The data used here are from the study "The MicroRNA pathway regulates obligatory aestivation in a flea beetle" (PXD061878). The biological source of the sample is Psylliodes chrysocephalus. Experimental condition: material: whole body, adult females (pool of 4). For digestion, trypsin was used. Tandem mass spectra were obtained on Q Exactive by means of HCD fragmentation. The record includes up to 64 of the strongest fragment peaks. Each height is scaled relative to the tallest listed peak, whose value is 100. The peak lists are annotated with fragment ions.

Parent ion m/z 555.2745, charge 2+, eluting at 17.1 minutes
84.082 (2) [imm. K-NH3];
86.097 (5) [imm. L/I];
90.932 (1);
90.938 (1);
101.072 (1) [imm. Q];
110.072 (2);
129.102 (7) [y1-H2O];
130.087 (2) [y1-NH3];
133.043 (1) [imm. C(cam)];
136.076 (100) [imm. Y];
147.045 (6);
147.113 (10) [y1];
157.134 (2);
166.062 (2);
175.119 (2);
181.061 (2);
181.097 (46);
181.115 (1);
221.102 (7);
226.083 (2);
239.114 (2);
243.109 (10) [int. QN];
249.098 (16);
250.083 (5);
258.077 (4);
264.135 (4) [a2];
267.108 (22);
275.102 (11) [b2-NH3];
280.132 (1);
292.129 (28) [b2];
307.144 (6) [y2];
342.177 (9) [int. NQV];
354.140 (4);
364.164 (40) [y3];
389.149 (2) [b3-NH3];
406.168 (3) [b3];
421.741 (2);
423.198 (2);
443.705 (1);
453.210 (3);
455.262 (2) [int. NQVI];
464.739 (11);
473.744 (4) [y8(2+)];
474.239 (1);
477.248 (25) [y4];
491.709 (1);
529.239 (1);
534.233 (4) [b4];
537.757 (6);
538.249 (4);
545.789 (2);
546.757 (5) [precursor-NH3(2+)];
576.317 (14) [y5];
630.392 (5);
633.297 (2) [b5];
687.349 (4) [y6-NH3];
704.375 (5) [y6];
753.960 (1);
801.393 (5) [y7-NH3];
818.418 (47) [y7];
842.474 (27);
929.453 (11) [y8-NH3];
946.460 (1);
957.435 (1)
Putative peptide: YQNQVIGC[Carbamidomethyl]K [almost certain, 99%]
PTMs: carbamidomethylation on C8
Chemical formula: C47H76N14O15S
Precursor mass error: +0.8 ppm
Matched intensity: 65%
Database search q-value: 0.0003
Protein: Thaumatin-like protein (PSYICH_LOCUS2638, A0A9P0CM51)
Protein positions: 165-173
Taxon: Psylliodes chrysocephalus